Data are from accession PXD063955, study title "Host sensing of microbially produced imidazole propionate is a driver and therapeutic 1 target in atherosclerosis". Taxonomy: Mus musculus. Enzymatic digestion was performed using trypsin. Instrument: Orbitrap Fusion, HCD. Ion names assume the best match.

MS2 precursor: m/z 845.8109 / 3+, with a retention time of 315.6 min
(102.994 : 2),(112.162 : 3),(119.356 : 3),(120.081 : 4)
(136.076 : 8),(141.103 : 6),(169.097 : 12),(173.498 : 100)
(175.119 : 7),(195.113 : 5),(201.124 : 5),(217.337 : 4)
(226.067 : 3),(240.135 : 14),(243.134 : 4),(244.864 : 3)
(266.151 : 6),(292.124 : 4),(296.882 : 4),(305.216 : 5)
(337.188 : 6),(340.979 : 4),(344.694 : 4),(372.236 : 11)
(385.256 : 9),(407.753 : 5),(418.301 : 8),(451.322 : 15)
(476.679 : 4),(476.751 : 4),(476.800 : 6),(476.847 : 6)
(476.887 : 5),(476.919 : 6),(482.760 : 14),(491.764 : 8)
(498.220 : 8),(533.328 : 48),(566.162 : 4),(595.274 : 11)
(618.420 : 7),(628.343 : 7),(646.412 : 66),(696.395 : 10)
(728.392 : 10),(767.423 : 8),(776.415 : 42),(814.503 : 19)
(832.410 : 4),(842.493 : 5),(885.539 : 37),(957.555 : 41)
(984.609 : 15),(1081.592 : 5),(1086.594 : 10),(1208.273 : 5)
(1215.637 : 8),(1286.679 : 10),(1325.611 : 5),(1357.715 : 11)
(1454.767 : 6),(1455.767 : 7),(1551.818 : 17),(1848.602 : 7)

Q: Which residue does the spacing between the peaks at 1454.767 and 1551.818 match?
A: Observed 97.051, residue mass 97.053, matched to proline (P).

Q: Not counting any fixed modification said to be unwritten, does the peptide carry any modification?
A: Yes, it bears a TMTpro tag on the N-terminus.

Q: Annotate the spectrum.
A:
- 175.12: y1 +R
- 385.26: y3 +PL
- 957.56: y8
- 1086.59: y9 +E
- 1215.64: y10 +E
- 1286.68: y11 +A
- 1357.72: y12 +A
- 1454.77: y13 +P
- 1551.82: y14 +P
- 776.42: y14++
- 418.30: b1 +[+304.2071]-L
- 533.33: b2 +D
- 646.41: b3 +I
- 814.50: b5 +PA
- 885.54: b6 +A
- 984.61: b7 +V
- 842.49: y7-H2O
- 618.42: a3
- 141.10: internal PA-CO
- 169.10: internal PA
- 195.11: internal PP
- 240.14: internal PAA
- 266.15: internal PPA
- 337.19: internal PPAA
- 498.22: internal PAAEE
- 595.27: internal PPAAEE
- 120.08: immonium F
- 305.22: cleaved tag
- 1455.77: y13 M+1

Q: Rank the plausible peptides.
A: [+304.2071]-LDIPAAVPPAAEEPSFLQPLR
Confidence in the match: 99%

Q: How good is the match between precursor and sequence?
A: The computed m/z is 845.8096; the error is therefore +1.6 ppm.